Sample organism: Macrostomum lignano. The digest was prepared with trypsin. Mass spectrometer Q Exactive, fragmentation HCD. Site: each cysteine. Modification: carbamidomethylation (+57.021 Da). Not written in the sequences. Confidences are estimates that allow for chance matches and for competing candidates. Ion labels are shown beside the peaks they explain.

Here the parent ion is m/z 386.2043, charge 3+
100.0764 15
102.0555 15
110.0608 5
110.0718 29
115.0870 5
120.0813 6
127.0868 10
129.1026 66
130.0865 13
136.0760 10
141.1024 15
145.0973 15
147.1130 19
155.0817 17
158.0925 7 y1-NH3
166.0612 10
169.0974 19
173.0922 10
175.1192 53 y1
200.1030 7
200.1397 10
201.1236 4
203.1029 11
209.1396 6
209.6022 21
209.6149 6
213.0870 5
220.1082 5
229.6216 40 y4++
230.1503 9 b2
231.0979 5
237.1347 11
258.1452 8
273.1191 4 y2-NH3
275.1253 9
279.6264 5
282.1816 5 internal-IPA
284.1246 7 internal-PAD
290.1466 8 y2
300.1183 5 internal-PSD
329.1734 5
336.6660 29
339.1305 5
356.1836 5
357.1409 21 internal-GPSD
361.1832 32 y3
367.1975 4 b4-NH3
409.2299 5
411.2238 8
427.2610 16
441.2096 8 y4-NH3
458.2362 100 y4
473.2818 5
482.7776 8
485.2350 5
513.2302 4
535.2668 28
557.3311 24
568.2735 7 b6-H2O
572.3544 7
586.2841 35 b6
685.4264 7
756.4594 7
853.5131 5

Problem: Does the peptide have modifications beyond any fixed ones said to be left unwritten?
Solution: No, there is none to report.

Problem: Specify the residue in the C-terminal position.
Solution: It is arginine (R).

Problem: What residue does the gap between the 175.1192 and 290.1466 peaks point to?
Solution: The interval measures 115.0274 and matches aspartate (D), residue mass 115.0269.

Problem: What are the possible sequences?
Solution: TKGPSDIPADR
ID confidence: firm, 98%
Probable second peptide in the scan: ATEPAKPALEK (3+, m/z 385.55): y1 147.1130, b2 173.0922, y5 557.3311, y6 685.4264, y7 756.4594, y8 853.5131